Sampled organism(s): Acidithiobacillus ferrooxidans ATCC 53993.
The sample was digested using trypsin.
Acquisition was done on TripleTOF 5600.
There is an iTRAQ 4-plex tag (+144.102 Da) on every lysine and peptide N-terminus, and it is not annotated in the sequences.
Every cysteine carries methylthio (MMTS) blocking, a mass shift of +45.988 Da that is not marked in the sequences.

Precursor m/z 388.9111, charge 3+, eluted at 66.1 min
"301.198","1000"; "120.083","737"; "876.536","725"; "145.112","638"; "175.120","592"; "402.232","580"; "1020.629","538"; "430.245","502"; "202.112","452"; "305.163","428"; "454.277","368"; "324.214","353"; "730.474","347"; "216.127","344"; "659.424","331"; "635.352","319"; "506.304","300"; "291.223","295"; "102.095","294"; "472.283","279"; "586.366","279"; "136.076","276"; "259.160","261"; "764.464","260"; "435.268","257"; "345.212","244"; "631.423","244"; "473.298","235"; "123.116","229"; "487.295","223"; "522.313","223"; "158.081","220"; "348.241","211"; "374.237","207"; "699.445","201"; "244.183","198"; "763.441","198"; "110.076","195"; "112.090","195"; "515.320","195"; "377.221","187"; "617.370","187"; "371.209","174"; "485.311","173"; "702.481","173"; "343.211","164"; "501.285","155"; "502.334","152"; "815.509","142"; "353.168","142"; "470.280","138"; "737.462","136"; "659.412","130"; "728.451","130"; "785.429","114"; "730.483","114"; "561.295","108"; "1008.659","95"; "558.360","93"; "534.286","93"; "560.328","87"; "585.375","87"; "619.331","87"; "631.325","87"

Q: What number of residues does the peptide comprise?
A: A total of 7 residues.

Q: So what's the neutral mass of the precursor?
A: 1163.711 Da, obtained as 3 × (m/z − 1.00728).

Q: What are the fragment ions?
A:
175.120: y(1)
435.268: y(3)
506.304: y(4)
635.352: y(5)
454.277: y(6)++
659.424: b(3)
730.474: b(4)
305.163: y(2)-NH3
487.295: b(6)-NH3++
586.366: internal KEAL
120.083: immonium F

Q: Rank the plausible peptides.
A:
#1 IKEALFR (0.99)